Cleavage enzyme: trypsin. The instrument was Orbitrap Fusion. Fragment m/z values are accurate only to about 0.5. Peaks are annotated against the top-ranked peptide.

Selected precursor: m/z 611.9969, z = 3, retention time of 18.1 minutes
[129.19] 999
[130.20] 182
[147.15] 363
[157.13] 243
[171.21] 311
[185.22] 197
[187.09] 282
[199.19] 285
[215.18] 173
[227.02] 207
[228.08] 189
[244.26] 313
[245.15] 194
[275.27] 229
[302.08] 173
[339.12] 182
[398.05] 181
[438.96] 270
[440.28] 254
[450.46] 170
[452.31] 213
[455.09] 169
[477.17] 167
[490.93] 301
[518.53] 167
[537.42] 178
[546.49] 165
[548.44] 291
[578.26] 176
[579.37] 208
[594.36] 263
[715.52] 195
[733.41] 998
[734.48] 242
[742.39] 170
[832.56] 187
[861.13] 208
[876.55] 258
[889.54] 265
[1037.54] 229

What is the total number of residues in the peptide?
The peptide has 18 residues.

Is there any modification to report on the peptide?
Yes, report oxidation on M8.

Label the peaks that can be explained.
mz,ion
129.19,y1-18
147.15,y1
275.27,y2
452.31,b4-18
477.17,y4
548.44,y5
715.52,y8-18
733.41,y8
734.48,y8 iso1
832.56,y9
861.13,y17^2
889.54,y10

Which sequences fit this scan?
IDKITLNM(ox)GVGGAASDKK, probability 0.99

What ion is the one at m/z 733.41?
The ion y8 accounts for m/z 733.41: the last 8 residues (GGAASDKK), charge 1+.

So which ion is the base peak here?
The identity of the m/z 129.19 peak is y1-18: the last residue (K), charge 1+ after loss of water.